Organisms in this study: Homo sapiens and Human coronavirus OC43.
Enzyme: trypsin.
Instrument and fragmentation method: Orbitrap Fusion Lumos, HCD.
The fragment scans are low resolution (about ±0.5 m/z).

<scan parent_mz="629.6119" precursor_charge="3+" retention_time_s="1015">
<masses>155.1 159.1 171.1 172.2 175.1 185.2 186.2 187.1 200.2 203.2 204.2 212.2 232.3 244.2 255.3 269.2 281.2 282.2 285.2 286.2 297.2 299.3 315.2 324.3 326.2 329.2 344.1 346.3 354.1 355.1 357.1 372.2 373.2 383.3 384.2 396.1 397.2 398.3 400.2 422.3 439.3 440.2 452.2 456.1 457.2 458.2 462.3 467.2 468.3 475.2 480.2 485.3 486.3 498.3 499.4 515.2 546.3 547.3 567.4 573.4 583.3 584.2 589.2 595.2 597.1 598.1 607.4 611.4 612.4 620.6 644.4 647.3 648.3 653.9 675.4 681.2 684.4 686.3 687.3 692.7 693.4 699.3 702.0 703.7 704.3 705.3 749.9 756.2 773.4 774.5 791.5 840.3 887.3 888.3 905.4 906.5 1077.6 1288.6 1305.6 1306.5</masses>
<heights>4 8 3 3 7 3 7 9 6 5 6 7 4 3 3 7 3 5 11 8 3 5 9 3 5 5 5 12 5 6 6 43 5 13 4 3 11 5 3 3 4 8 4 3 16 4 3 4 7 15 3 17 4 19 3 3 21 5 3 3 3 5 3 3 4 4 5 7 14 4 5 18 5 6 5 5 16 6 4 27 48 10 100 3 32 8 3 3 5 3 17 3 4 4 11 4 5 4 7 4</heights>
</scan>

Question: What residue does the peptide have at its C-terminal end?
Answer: Arginine [R].

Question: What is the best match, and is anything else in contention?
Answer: DAQGLPGGGGGDNSGTAENGR (prob. 99%)

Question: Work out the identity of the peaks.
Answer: 159.1 (a2+), 175.1 (y1+), 187.1 (b2+), 232.3 (y2+), 297.2 (b3-H2O+), 315.2 (b3+), 346.3 (y3+), 354.1 (b4-H2O+), 355.1 (b4-NH3+), 372.2 (b4+), 373.2 (b4+ 13C), 457.2 (y4-H2O+), 458.2 (y4-H2O+ 13C), 468.3 (b5-NH3+), 475.2 (y4+), 485.3 (b5+), 486.3 (b5+ 13C), 546.3 (y5+), 547.3 (y5+ 13C), 647.3 (y6+), 648.3 (y6+ 13C), 686.3 (y7-H2O+), 702.0 (y16++), 704.3 (y7+), 705.3 (y7+ 13C), 773.4 (y8-H2O+), 791.5 (y8+), 905.4 (y9+), 906.5 (y9+ 13C), 1305.6 (y15+), 1306.5 (y15+ 13C)

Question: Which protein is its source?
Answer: R3H domain-containing protein 2 (R3HDM2, Q9Y2K5, Homo sapiens), residues 902 to 922.

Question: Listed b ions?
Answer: b2, b3, b4 and b5.

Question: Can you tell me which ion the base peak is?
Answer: The m/z 702.0 peak is y16++, meaning the last 16 residues (PGGGGGDNSGTAENGR), charge 2+.

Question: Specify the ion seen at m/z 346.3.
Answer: Assignment for m/z 346.3: y3+, i.e. the last 3 residues (NGR), charge 1+.